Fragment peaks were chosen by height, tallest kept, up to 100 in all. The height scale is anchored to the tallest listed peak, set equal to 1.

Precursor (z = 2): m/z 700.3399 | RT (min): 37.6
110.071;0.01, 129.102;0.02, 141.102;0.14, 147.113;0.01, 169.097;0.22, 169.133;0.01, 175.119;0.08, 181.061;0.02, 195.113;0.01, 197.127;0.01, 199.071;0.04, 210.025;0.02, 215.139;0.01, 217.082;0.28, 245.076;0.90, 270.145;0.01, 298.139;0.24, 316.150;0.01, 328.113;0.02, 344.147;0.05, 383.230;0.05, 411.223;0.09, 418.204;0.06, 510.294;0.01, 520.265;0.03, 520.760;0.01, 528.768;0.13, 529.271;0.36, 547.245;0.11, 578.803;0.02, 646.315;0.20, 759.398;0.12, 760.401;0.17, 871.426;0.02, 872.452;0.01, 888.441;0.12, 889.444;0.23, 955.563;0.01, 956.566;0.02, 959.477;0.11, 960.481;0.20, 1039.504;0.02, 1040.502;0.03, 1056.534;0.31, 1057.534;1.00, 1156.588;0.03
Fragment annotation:
b2: 245.08
y9: 1056.53
a2: 217.08
int(PAE): 298.14
int(PA): 169.10
y5: 646.32
int(PA-CO): 141.10
y9(2+): 528.77
y7: 888.44
y6: 759.40
y4: 547.25
y8: 959.48
int(PAEI): 411.22
y1: 175.12
y3: 418.20
b3: 344.15
y9-NH3 13C: 1040.50
y9-NH3: 1039.50
int(VP): 197.13
int(PAEIV): 510.29
int(VP-CO): 169.13
a3: 316.15
Likeliest peptide: DEVPAEIVENER, firm
Share of listed intensity explained: 58%
Backbone bonds with an ion: 9 of 11
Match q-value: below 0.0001
Source protein: Elongation factor Ts (tsf, A0A9R0NTU0)
Position in protein: 191-202
Precursor neutral mass: 1398.665 Da
Order taken from the database: D1-E2, N10-E11

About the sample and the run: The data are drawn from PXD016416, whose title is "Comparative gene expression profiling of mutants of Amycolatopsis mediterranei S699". Origin (species): Amycolatopsis mediterranei S699. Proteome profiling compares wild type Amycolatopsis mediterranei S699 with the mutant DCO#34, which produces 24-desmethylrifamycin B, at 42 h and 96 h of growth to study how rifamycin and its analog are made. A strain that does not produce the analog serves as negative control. The proteins underwent trypsin digestion. The mass spectrometer was Q Exactive.